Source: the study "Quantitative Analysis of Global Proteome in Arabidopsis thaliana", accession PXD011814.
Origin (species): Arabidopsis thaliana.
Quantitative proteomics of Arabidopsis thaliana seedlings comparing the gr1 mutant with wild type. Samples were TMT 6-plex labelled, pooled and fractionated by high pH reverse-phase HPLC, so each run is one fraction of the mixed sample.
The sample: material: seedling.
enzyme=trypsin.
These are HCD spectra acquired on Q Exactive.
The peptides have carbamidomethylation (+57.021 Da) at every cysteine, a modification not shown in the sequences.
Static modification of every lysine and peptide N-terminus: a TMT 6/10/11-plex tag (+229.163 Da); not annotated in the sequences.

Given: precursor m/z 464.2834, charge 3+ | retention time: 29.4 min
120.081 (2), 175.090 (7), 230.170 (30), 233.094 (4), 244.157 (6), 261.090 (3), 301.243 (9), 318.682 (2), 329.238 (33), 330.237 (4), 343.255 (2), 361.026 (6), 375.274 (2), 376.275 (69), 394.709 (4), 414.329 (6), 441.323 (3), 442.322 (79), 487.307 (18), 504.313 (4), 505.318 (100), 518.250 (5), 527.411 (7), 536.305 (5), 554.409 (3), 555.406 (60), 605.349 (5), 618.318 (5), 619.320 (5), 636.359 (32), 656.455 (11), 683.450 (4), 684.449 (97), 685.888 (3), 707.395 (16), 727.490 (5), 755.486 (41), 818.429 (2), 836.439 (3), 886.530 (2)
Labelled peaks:
m/z 376.275: y(1) +K
m/z 505.318: y(2) +E
m/z 636.359: y(3) +M
m/z 318.682: y(3)^2+
m/z 707.395: y(4) +A
m/z 836.439: y(5) +E
m/z 329.238: b(1) +V
m/z 442.322: b(2) +L
m/z 555.406: b(3) +I
m/z 684.449: b(4) +E
m/z 755.486: b(5) +A
m/z 886.530: b(6) +M
m/z 487.307: y(2)-18
m/z 244.157: y(2)-18^2+
m/z 818.429: y(5)-18
m/z 301.243: a(1)
m/z 414.329: a(2)
m/z 527.411: a(3)
m/z 656.455: a(4)
m/z 727.490: a(5)
m/z 233.094: internal-ME-28
m/z 261.090: internal-ME
m/z 230.170: intact tag
Peptide call: VLIEAMEK
Probability correct: 99%
Modifications: only the fixed ones
Calculated monoisotopic mass: 1389.8307 Da
Bonds covered: 7 of 7
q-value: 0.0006
From protein: Large ribosomal subunit protein eL14z (RPL14A, Q9SIM4)
Residues: 70-77
Observed mass: 1389.828 Da